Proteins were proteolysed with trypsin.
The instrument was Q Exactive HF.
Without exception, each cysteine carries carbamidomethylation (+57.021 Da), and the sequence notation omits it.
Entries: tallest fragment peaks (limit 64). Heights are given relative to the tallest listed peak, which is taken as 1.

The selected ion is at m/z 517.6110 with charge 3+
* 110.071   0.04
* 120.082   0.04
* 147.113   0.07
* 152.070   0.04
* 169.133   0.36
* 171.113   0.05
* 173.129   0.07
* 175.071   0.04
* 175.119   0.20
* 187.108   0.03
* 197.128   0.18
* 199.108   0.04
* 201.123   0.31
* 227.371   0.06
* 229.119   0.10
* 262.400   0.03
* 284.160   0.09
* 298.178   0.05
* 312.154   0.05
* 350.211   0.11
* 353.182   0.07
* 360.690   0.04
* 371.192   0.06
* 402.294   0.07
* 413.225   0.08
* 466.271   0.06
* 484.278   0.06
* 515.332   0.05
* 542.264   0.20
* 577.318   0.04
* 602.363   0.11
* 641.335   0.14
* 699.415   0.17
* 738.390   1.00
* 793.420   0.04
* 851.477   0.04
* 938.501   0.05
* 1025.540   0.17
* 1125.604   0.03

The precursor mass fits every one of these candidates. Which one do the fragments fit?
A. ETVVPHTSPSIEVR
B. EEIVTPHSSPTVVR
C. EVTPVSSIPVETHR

The answer is EVTPVSSIPVETHR, option C.

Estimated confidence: 99%
Annotation: 175.12 = y1, 413.23 = y3, 542.26 = y4, 641.34 = y5, 738.39 = y6, 851.48 = y7, 938.50 = y8, 1025.54 = y9, 229.12 = b2, 360.69 = y6-H2O++, 312.15 = b3-H2O, 201.12 = a2, 169.13 = int PV-CO, 171.11 = int TP-CO, 175.07 = int SS, 187.11 = int VS, 197.13 = int PV, 199.11 = int TP, 284.16 = int PVS, 298.18 = int VTP, 371.19 = int PVSS, 484.28 = int PVSSI, 110.07 = immonium H